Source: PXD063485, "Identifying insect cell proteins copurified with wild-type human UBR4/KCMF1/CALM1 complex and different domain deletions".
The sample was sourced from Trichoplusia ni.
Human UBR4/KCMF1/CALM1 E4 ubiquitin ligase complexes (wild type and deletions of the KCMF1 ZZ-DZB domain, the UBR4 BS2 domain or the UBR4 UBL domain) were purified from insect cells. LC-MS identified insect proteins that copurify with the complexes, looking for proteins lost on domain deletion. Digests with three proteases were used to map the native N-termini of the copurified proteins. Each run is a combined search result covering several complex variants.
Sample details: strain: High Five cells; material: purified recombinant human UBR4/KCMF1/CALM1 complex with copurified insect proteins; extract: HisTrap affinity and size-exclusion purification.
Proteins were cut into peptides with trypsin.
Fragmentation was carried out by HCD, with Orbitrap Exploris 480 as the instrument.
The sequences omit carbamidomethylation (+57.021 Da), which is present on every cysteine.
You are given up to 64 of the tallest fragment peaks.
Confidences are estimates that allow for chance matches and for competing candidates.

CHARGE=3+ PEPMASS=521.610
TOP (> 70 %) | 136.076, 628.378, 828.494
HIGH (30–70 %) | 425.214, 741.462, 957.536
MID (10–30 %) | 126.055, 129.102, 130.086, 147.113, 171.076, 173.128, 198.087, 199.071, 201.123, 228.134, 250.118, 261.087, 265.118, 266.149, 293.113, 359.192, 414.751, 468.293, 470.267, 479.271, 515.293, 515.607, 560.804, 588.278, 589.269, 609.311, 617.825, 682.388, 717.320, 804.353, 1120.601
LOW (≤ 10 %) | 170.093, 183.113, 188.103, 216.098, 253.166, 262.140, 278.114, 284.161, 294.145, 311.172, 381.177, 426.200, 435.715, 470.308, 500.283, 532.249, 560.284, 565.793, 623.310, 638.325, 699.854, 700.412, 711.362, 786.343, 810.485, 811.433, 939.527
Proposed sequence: QSLNYESILRPDK
Reliability: almost certain
Competing matches: none found
Chemical formula: C68H111N19O23
Monoisotopic mass: 1561.8100 Da
Matched intensity: 80%
Backbone bonds with an ion: 11 of 12
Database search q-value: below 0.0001
Protein: Chromodomain-helicase-DNA-binding protein 7 (LOC113501251, A0A7E5WBN9)
Protein positions: 3444-3456
Organism: Trichoplusia ni
Precursor neutral mass: 1561.808 Da
Annotation: y(1) (147.11) | y(2) (262.14) | y(3) (359.19) | y(4) (515.29) | y(5) (628.38) | y(6) (741.46) | y(7) (828.49) | y(7)^2+ (414.75) | y(8) (957.54) | y(8)^2+ (479.27) | y(9) (1120.60) | y(9)^2+ (560.80) | y(10)^2+ (617.83) | b(2) (216.10) | y(1)-H2O (129.10) | y(1)-NH3 (130.09) | y(7)-H2O (810.49) | y(8)-H2O (939.53) | y(8)-H2O^2+ (470.27) | y(10)-NH3^2+ (609.31) | b(2)-H2O (198.09) | b(2)-NH3 (199.07) | b(3)-H2O (311.17) | b(4)-H2O (425.21) | b(4)-NH3 (426.20) | b(5)-H2O (588.28) | b(6)-H2O (717.32) | b(7)-H2O (804.35) | b(12)-H2O^2+ (699.85) | a(2) (188.10) | parent-H2O^3+ (515.61) | internal-SL-CO (173.13) | internal-SL-H2O (183.11) | internal-SL (201.12) | internal-LN (228.13) | internal-NY-CO (250.12) | internal-YE-CO (265.12) | internal-NY (278.11) | internal-YE (293.11) | internal-SILR (470.31) | imm Y (136.08)